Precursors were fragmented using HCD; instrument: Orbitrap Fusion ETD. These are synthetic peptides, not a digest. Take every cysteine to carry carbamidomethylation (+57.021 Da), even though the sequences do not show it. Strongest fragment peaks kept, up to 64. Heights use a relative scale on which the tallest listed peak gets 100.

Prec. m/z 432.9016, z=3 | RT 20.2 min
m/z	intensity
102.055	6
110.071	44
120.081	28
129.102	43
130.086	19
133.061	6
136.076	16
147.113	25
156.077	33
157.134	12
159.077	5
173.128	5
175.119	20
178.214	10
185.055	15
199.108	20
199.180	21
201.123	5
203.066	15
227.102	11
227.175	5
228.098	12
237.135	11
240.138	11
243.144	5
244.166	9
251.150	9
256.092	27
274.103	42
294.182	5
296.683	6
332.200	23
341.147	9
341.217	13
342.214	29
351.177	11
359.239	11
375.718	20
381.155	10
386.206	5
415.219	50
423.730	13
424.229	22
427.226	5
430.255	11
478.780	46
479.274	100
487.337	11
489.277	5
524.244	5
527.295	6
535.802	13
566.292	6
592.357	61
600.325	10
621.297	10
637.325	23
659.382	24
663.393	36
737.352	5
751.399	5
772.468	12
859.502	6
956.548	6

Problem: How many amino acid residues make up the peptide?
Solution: It has 12 residues.

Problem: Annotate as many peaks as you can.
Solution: 175.12 [y1]; 359.24 [y3]; 487.34 [y4]; 659.38 [y6]; 772.47 [y7]; 859.50 [y8]; 430.26 [y8^2+]; 956.55 [y9]; 478.78 [y9^2+]; 535.80 [y10^2+]; 600.33 [y11^2+]; 227.10 [b2]; 341.15 [b3]; 342.21 [y3-17]; 527.30 [y10-17^2+]; 621.30 [b6-17]; 199.11 [a2]; 427.23 [precursor-17^3+]; 102.06 [imm E]

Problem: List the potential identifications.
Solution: PENPSLGDKIAR (99%)

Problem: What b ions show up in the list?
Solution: b2 and b3.

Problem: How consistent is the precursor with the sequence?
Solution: Calculated m/z 432.9017 implies an error of -0.3 ppm.